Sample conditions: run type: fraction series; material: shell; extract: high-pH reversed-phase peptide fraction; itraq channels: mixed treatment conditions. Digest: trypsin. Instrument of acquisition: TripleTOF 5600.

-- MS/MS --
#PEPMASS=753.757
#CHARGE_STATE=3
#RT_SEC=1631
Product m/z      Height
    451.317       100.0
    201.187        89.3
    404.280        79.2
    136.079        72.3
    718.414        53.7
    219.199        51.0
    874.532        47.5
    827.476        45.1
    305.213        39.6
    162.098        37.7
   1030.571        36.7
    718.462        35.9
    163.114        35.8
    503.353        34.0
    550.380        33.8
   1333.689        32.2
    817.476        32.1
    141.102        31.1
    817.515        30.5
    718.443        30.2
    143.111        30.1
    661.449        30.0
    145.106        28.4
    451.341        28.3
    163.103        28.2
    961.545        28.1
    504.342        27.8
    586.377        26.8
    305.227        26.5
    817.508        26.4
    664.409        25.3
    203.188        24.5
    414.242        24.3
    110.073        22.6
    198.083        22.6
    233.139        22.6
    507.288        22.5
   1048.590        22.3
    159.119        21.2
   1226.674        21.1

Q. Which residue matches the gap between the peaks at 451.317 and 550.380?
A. A gap of 99.063 fits valine (V), residue mass 99.068.

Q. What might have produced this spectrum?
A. (+304.21)-VVTNVGSSVDAVYNVK(+304.21) (0.99)

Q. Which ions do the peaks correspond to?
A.
451.317  y1
404.280  b1
874.532  b6
305.213  whole tag
1030.571  b8-H2O
503.353  b2
550.380  y2
718.443  b4
961.545  b7
586.377  b3-H2O
817.508  b5
414.242  y4²⁺
1048.590  b8

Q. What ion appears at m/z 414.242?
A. m/z 414.242: y4²⁺, the last 4 residues (YNVK), charge 2+.